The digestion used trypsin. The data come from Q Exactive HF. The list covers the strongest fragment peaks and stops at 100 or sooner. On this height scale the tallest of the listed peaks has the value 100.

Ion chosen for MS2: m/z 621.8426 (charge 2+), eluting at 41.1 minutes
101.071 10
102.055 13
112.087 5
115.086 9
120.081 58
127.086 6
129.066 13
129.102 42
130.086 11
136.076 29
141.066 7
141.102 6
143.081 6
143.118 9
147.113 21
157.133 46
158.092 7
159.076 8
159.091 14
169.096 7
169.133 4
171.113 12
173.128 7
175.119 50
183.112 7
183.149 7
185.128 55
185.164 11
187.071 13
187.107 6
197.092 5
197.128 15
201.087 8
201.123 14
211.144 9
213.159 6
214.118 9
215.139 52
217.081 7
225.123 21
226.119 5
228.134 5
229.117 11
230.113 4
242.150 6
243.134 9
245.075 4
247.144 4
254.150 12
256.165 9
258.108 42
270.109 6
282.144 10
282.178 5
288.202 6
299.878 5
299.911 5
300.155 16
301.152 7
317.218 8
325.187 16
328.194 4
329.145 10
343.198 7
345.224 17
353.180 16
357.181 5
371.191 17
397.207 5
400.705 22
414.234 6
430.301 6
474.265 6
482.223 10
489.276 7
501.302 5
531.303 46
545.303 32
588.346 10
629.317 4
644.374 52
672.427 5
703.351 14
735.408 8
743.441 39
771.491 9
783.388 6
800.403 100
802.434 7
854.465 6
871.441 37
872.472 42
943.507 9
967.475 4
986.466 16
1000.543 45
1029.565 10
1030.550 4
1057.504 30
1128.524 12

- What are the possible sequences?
    ELGAEVVAEGLR: 99%

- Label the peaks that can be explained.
  102.06 a_1, 112.09 imm R-NH3, 158.09 y_1-NH3, 175.12 y_1, 215.14 a_2, 225.12 b_2-H2O, 242.15 int. LGA, 243.13 b_2, 258.11 int. GAE, 282.14 b_3-H2O, 288.20 y_2, 300.16 b_3, 328.19 y_3-NH3, 343.20 a_4, 345.22 y_3, 353.18 b_4-H2O, 371.19 b_4, 474.27 y_4, 482.22 b_5-H2O, 545.30 y_5, 644.37 y_6, 743.44 y_7, 854.47 y_8-H2O, 872.47 y_8, 1000.54 y_10